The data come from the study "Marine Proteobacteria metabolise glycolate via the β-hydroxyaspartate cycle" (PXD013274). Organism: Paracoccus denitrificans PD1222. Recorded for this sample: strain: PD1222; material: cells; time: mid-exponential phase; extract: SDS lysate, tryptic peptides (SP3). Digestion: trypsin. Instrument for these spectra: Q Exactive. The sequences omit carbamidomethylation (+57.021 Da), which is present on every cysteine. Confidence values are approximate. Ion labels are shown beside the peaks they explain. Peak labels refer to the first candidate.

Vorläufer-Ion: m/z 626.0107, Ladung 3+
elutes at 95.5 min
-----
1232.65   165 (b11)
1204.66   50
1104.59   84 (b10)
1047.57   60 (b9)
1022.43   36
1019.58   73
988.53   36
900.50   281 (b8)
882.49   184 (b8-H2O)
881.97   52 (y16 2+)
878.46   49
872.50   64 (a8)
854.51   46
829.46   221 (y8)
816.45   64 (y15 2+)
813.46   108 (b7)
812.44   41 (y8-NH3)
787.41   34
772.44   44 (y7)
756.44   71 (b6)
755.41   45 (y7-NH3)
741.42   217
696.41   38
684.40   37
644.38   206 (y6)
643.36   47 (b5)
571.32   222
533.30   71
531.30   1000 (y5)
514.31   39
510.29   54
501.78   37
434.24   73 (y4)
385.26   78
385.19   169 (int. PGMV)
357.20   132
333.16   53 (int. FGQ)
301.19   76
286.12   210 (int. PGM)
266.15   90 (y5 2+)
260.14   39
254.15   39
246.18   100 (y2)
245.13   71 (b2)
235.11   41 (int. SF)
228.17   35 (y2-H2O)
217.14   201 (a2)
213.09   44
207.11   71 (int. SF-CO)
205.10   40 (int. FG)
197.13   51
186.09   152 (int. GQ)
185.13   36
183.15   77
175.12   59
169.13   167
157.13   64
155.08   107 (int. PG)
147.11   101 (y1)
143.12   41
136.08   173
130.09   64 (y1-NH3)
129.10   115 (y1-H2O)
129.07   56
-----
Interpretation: IMLRELGSFGQIPGMVK [firm, 99%]
Elemental formula: C84H142N22O22S2 | Precursor error: -0.4 ppm | Matched intensity: 67% | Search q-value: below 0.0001 | Measured neutral mass: 1875.010 Da
Looks chimeric with: AGEAGAMEAYALGLGEPLR (3+), giving b2 129.07, y1 175.12, y3 385.26, y5 571.32, y6 684.40, y7 741.42, y8 854.51, b11 1022.43